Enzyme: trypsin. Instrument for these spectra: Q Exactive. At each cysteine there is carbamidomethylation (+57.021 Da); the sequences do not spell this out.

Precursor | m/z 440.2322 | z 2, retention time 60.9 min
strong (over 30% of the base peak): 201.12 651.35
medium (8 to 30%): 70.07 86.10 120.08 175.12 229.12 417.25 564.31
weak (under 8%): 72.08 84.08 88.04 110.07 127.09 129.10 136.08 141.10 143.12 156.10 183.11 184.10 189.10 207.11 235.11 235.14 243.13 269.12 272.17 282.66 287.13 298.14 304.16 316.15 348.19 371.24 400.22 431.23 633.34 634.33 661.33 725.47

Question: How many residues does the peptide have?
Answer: 7 residues in total.

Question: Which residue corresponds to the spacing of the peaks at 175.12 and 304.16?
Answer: The distance between the peaks is 129.04, which fits the residue mass of glutamate (E), 129.04.

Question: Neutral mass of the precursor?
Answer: From (m/z − 1.00728) × 2 we get 878.450 Da.

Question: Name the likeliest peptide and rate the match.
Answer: DLSFIER
Assignment confidence: confident, 99%
Lower-ranked matches: none found

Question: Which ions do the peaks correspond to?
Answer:
imm. L/I: 86.10
a1: 88.04
imm. F: 120.08
y1: 175.12
a2: 201.12
SF-CO internal: 207.11
b2: 229.12
SF internal: 235.11
IE internal: 243.13
y4++: 282.66
y2-NH3: 287.13
b3-H2O: 298.14
y2: 304.16
b3: 316.15
LSF internal: 348.19
y3-NH3: 400.22
y3: 417.25
prec-H2O++: 431.23
y4: 564.31
y5-H2O: 633.34
y5-NH3: 634.33
y5: 651.35

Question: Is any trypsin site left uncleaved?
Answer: Missed cleavages: none.

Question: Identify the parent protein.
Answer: Plasmid partitioning protein RepB (LMG27198_45870, A0A9W6GZB7, Methylocystis echinoides), residues 161 to 167 (other genes whose proteins hold it: 2).

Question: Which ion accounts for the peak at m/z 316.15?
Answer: m/z: 316.15 | Ion: b3 | Description: the first 3 residues (DLS), charge 1+